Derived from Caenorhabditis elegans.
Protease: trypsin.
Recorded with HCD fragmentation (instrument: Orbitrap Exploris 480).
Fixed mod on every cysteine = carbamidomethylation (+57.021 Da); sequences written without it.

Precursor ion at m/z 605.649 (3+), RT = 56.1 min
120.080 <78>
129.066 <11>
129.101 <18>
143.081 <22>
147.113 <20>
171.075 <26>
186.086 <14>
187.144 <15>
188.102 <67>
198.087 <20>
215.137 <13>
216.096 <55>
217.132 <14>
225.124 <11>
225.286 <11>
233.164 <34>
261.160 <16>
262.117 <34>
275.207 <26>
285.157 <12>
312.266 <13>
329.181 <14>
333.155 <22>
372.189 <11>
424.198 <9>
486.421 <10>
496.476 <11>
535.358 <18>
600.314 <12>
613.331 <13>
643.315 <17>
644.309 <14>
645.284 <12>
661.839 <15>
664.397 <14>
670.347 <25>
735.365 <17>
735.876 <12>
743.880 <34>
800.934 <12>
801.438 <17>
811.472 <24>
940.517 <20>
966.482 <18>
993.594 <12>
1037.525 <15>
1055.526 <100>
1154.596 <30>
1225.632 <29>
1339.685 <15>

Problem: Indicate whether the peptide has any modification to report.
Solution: No modifications to list.

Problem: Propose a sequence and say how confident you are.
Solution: NTLFNAVDEFEFIKK (confidence 0.99)

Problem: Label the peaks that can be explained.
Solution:
* 120.080 = immonium F
* 129.101 = y1-H2O
* 147.113 = y1
* 186.086 = int. NA
* 187.144 = int. TL-CO
* 188.102 = a2
* 198.087 = b2-H2O
* 215.137 = int. TL
* 216.096 = b2
* 233.164 = int. LF-CO
* 261.160 = int. LF
* 262.117 = int. FN
* 275.207 = y2
* 285.157 = int. NAV
* 329.181 = b3
* 333.155 = int. FNA
* 535.358 = y4
* 613.331 = y10++
* 643.315 = b6-H2O
* 644.309 = b6-NH3
* 661.839 = y11-NH3++
* 664.397 = y5
* 670.347 = y11++
* 735.365 = y12-NH3++
* 743.880 = y12++
* 811.472 = y6
* 940.517 = y7
* 1037.525 = y8-H2O
* 1055.526 = y8
* 1154.596 = y9
* 1225.632 = y10
* 1339.685 = y11

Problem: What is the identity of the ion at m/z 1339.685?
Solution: The peak at m/z 1339.685 is the ion y11, which here means the last 11 residues (NAVDEFEFIKK), charge 1+.